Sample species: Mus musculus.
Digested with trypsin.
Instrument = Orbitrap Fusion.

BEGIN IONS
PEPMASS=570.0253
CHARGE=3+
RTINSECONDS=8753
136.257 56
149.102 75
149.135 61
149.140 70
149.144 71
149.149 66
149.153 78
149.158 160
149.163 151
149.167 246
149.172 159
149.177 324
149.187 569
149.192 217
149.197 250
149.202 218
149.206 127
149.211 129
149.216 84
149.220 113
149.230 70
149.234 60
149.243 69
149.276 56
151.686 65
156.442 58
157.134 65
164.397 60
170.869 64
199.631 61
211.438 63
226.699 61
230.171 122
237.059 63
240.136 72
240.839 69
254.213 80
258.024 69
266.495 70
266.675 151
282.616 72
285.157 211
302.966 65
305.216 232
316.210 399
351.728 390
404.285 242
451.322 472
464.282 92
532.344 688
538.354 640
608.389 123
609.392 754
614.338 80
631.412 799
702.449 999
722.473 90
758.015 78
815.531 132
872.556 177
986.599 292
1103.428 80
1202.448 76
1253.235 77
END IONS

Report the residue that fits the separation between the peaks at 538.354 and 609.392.
A difference of 71.038 is observed; it matches alanine (A), residue mass 71.037.

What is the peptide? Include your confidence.
(tmtpro)-VQVALGNIASK(tmtpro), probability 0.99

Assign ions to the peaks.
702.45: b4+
631.41: b3+
609.39: y3+
532.34: b2+
538.35: y2+
451.32: y1+
986.60: b7+
404.29: b1+
305.22: tag ion
285.16: internal LGN
872.56: b6+
815.53: b5+
722.47: y4+

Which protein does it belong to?
Dynactin subunit 3 (Dctn3, Q9Z0Y1), residues 40 to 50.

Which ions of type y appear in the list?
y1, y2, y3 and y4.